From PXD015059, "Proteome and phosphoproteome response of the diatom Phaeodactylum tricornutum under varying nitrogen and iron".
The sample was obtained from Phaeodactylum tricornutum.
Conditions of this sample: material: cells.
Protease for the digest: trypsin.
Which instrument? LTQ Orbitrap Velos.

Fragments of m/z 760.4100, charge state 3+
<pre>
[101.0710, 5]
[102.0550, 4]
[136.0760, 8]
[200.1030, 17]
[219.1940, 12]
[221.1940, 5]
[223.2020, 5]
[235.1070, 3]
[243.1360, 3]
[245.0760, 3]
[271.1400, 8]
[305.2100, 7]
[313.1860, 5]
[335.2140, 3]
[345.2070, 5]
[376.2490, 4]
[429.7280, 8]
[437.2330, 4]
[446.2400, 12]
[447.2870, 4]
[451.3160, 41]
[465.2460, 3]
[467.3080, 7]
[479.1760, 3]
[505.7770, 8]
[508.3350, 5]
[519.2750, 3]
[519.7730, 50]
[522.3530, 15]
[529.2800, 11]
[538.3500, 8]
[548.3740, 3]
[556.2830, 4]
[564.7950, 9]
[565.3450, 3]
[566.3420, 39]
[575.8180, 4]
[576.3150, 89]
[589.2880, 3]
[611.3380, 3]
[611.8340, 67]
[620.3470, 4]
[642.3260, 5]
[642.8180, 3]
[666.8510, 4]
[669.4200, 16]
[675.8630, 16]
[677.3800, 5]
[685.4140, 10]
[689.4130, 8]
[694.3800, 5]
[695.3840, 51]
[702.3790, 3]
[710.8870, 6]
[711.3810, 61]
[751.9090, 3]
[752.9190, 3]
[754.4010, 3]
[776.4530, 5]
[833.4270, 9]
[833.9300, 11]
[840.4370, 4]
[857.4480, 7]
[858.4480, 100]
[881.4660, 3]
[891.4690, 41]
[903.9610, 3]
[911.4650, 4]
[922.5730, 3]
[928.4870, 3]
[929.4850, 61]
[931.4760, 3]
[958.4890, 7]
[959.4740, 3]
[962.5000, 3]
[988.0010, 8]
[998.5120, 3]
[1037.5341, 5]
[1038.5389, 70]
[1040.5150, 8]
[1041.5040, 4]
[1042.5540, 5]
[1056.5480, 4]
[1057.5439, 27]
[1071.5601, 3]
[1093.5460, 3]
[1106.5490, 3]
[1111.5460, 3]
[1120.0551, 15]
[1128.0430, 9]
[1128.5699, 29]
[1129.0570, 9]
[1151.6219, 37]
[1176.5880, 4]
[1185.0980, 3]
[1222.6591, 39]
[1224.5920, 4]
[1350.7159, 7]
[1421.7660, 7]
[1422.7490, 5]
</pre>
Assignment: (itraq8)-AAELSDFLAQAYEDK(itraq8) (high)
Share of listed intensity explained: 51% | Neutral mass: 2278.208 Da | Residues whose order the peaks leave open: E3-L4, S5-D6
What each peak is: immonium Q (101.0710); immonium E (102.0550); immonium Y (136.0760); internal AQ (200.1030); internal AY (235.1070); internal ED (245.0760); internal AQA (271.1400); tag ion (305.2100); internal LAQ (313.1860); b1 (376.2490); y4^2+ (429.7280); b2 (447.2870); y1 (451.3160); y5^2+ (465.2460); internal AYED (479.1760); y6^2+ (529.2800); y7-NH3^2+ (556.2830); y7^2+ (564.7950); y2 (566.3420); y3-H2O (677.3800); b4 (689.4130); y3 (695.3840); p-H2O^3+ (754.4010); y4-H2O (840.4370); y4 (858.4480); b6 (891.4690); y5 (929.4850); b7 (1038.5389); y6-NH3 (1040.5150); y6 (1057.5439); y7-NH3 (1111.5460); b8 (1151.6219); b9 (1222.6591); b10 (1350.7159); b11 (1421.7660)